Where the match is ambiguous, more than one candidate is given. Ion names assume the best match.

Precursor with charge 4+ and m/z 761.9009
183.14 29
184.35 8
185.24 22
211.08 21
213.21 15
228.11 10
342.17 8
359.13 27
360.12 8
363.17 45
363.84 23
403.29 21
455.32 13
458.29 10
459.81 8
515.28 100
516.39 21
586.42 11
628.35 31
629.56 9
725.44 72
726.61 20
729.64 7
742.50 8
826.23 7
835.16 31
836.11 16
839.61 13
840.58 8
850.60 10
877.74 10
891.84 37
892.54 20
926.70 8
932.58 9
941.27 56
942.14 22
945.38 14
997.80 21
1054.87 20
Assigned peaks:
- 359.13: y3 +PSR
- 458.29: y4 +V
- 515.28: y5 +G
- 628.35: y6 +L
- 725.44: y7 +P
- 363.17: y7^2
- 839.61: y8 +N
- 213.21: b2 +IV
- 941.27: b17^2
- 997.80: b18^2 +I
- 342.17: y3-17
- 185.24: a2
- 360.12: y3 iso1
- 516.39: y5 iso1
- 726.61: y7 iso1
- 840.58: y8 iso1
Call: IVPIEDMPFLEDGTHADIVLNPLGVPSR, probability 90%
Modifications: none; Error: +1.8 ppm; Bond coverage: 9 of 27; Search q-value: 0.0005; Source protein: DNA-directed RNA polymerase subunit beta (rpoB, A9W8N8); Neutral mass: 3043.574 Da; Order not fixed by the main ion series: I1-V2, P3-D17, V19-L20, P26-R28

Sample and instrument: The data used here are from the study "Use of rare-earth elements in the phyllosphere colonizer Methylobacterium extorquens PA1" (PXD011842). Species sampled: Methylorubrum extorquens PA1. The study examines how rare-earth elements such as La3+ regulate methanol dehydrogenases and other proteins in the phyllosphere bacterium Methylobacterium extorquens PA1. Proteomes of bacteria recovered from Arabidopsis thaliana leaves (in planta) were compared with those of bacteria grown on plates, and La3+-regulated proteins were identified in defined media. Sample details: strain: PA1; material: bacterial cells. Digestion of the proteins employed trypsin. Setup: Orbitrap Fusion, HCD. Fragment tolerance: 0.5 m/z.